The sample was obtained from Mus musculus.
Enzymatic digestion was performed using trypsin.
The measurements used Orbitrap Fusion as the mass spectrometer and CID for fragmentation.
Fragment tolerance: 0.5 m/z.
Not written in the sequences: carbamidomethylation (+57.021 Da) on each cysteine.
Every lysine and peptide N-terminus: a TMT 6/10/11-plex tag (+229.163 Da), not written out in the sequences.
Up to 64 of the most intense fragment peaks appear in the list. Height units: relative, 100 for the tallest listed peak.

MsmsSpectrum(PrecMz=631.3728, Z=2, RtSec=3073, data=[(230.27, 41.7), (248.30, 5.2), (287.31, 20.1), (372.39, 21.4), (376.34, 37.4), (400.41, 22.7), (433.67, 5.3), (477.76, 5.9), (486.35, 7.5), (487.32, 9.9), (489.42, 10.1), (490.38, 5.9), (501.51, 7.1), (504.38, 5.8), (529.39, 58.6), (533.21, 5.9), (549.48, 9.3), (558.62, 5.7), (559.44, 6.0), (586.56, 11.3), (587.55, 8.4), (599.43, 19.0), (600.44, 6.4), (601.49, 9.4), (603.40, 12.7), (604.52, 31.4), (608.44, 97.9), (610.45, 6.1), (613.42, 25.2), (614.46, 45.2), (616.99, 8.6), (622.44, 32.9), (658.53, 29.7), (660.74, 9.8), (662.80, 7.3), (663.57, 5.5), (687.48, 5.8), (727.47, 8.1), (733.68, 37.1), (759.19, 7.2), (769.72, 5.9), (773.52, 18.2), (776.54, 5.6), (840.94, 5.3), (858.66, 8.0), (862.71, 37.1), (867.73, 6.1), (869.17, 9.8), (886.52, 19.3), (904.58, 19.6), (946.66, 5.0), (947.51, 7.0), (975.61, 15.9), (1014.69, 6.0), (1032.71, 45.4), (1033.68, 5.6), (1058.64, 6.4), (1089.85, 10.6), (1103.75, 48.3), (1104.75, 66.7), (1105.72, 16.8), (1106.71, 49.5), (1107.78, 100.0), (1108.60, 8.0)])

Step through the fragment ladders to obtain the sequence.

The neutral mass of the precursor (m/z 631.3728, 2+) is 1260.731 Da.

y series | from C-terminus | start H2O + H+ (19.018):
y1 376.34: +357.32 = K(+229.16)
y2 489.42: +113.08 = L/I
y3 604.52: +115.10 = D
y4 733.68: +129.16 = E
y5 862.71: +129.03 = E
y6 975.61: +112.90 = L/I
Going from the last y ion to the whole peptide (MH+): 286.13 = G with the terminal +229.16

b series, reading in from the N-terminus, initial value a proton (1.007):
b1 287.31: +286.30 = G with the terminal +229.16
b2 400.41: +113.10 = L/I
b3 529.39: +128.98 = E
b4 658.53: +129.14 = E
b5 773.52: +114.99 = D
b6 886.52: +113.00 = L/I
Mass difference, last b ion to MH+ minus H2O: 357.21 = K(+229.16)

The matched peptide is GLEEDLK, calculated mass 1260.733 Da. Note that the steps do not separate L from I.

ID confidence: 99%
Peak annotations: b3 at 529.39; y1 at 376.34; y5 at 862.71; y4 at 733.68; precursor-18^2+ at 622.44; y3 at 604.52; b4 at 658.53; b2 at 400.41; a2 at 372.39; b1 at 287.31; b6 at 886.52; b5 at 773.52; y6 at 975.61; y3-18 at 586.56; y2 at 489.42; a3 at 501.51